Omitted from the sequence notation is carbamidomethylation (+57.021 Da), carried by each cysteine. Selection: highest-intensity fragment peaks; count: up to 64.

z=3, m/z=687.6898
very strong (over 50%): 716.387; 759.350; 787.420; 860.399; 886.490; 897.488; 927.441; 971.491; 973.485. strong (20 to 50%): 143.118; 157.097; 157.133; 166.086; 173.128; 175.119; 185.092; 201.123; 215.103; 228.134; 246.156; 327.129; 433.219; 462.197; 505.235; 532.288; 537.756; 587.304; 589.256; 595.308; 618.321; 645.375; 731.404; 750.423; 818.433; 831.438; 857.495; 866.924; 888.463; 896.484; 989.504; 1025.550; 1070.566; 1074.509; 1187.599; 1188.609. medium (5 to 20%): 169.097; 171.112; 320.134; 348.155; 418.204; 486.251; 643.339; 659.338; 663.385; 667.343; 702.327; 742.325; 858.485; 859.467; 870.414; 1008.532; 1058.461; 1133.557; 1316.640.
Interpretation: (-17.03)-QAHLVLADGTVLTGDAFGHR
Assignment confidence: confident, 99%
Competing matches: none
Calculated monoisotopic mass: 2060.0439 Da
Error: +1.8 ppm
Bonds covered: 13 of 19
Fragment matches: 175.119 y1+; 587.304 y5+; 702.327 y6+; 759.350 y7+; 860.399 y8+; 973.485 y9+; 320.134 b3+; 433.219 b4+; 532.288 b5+; 645.375 b6+; 831.438 b8+; 888.463 b9+; 989.504 b10+; 742.325 y7-NH3+; 971.491 b10-H2O+; 486.251 b10-H2O++; 1070.566 b11-H2O+; 643.339 b13-NH3++; 866.924 b18-NH3++

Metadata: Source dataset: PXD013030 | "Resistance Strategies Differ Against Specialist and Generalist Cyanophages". Recorded for this sample: organism: Synechococcus; treatment: uninfected. Proteolysis was carried out with trypsin. Fragmentation was carried out by HCD, with Q Exactive as the instrument.